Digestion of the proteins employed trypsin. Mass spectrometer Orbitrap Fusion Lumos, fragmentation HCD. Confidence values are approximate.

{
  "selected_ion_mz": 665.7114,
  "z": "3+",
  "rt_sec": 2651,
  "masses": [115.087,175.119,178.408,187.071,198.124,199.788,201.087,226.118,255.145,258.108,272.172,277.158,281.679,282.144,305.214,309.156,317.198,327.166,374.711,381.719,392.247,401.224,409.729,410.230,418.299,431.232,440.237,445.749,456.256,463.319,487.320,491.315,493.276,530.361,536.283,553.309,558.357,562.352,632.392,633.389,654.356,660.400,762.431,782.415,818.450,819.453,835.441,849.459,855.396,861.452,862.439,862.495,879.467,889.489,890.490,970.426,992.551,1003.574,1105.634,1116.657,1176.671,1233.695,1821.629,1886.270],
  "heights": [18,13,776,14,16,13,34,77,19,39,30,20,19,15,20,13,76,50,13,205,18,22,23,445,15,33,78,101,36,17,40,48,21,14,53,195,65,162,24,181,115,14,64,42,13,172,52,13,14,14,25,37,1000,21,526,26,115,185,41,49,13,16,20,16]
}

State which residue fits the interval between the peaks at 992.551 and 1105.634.
The distance between the peaks is 113.083, which fits the residue mass of leucine or isoleucine (L/I), 113.084.

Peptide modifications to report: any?
Yes, namely a TMTpro tag on the N-terminus.

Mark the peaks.
175.119 y1
187.071 internal EG
198.124 internal PQ-CO
201.087 internal AE
226.118 internal PQ
255.145 y2-NH3
258.108 internal AEG
272.172 y2
277.158 y5^2
282.144 internal PPS
305.214 tag ion
309.156 internal PQT-H2O
327.166 internal PQT
392.247 b1
431.232 y8-H2O^2
440.237 y8^2
456.256 y4
463.319 a2
491.315 b2
536.283 y5-NH3
553.309 y5
562.352 b3
633.389 b4
654.356 y6
762.431 b5
782.415 y7
819.453 b6
861.452 y8-H2O
862.439 y8-NH3
862.495 a7
879.467 y8
890.490 b7
992.551 y9
1003.574 b8
1105.634 y10
1116.657 b9
1176.671 y11
1233.695 y12

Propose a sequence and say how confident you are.
[TMTpro]-SVAAEGALLPQTPPSPR, probability 0.99